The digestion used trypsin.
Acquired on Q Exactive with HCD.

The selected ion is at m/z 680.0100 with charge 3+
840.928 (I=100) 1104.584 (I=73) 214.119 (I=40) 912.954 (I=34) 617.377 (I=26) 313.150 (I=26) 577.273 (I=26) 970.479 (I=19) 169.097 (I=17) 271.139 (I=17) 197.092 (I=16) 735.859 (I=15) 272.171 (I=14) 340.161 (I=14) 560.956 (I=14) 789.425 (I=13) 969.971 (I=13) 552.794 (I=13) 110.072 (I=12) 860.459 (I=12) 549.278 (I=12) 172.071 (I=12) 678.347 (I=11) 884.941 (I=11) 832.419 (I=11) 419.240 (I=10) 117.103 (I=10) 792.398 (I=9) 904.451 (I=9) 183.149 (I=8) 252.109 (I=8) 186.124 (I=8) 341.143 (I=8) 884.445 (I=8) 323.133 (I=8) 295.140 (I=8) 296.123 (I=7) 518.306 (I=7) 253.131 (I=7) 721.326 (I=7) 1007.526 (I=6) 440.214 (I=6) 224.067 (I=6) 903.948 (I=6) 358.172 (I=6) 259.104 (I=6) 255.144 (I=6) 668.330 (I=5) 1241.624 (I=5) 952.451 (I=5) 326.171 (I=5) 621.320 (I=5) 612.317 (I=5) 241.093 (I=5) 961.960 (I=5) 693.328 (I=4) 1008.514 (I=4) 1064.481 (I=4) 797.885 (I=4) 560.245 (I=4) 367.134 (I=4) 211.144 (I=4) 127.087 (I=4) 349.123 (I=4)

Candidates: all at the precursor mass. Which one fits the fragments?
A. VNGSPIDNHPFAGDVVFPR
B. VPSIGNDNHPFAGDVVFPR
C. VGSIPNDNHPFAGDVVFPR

Answer: A
Matched b and y ions per candidate: 20 for A, 14 for B and 14 for C.

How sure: almost certain, 99%
Ion assignments:
272.171  y2
419.240  y3
518.306  y4
617.377  y5
789.425  y7
860.459  y8
1007.526  y9
1104.584  y10
552.794  y10++
621.320  y11++
678.347  y12++
735.859  y13++
792.398  y14++
840.928  y15++
884.445  y16++
912.954  y17++
969.971  y18++
214.119  b2
271.139  b3
358.172  b4
255.144  y2-NH3
612.317  y11-H2O++
832.419  y15-NH3++
903.948  y17-H2O++
197.092  b2-NH3
253.131  b3-H2O
340.161  b4-H2O
341.143  b4-NH3
186.124  a2
172.071  int(NG)
183.149  int(PI-CO)
211.144  int(PI)
241.093  int(NGS-H2O)
252.109  int(NH)
259.104  int(NGS)
326.171  int(PID)
367.134  int(DNH)
440.214  int(PIDN)
577.273  int(PIDNH)
110.072  H immonium
884.941  y16++ isotope
904.451  y17-H2O++ isotope
970.479  y18++ isotope